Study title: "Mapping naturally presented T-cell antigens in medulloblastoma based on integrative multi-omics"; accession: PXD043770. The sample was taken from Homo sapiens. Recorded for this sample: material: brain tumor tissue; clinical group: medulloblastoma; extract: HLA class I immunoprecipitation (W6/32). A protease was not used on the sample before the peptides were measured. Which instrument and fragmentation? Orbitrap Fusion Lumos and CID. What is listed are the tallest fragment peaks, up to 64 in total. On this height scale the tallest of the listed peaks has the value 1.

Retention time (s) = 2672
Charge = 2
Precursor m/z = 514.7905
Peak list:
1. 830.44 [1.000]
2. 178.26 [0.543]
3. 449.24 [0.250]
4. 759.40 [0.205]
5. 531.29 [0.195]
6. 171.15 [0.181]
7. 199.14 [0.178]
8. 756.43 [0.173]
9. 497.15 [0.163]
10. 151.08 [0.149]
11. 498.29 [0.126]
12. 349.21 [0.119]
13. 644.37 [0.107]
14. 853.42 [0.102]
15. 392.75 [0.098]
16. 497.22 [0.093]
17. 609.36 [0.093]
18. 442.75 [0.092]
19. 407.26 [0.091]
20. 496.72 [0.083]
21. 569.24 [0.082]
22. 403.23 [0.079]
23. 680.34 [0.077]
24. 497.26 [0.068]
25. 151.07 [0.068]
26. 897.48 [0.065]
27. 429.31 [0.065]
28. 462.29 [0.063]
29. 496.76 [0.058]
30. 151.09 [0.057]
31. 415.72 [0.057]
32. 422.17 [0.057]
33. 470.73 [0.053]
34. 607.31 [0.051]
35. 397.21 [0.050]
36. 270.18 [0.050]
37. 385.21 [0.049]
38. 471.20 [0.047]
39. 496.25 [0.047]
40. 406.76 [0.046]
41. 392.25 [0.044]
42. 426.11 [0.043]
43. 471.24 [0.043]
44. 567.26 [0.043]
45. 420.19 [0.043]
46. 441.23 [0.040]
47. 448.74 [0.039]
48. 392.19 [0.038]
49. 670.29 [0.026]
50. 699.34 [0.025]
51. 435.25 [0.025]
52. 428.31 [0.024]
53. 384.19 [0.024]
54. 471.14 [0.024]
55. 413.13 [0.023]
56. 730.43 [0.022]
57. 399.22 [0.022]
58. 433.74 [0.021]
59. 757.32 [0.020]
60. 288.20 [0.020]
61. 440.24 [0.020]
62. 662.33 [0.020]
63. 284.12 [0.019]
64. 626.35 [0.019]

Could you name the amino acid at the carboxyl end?
L/I, leucine or isoleucine.

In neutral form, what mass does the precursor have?
By the relation M = (m/z − 1.00728) × 2, M is 1027.566 Da.

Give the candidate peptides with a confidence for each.
* VVADIQDRI	0.99

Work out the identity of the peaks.
y2+: 288.20
y3+: 403.23
y4+: 531.29
y5+: 644.37
y6+: 759.40
y7+: 830.44
y7++: 415.72
b2+: 199.14
b3+: 270.18
b4+: 385.21
b5+: 498.29
b6+: 626.35
b8+: 897.48
b8++: 449.24
b8-H2O++: 440.24
a2+: 171.15
int(VADI): 399.22
Probably mixed in: ASLSTFQQM(+15.99) [z=2] - y3+ 422.17, y4+ 569.24, b6+ 607.31, y5+ 670.29, y6+ 757.32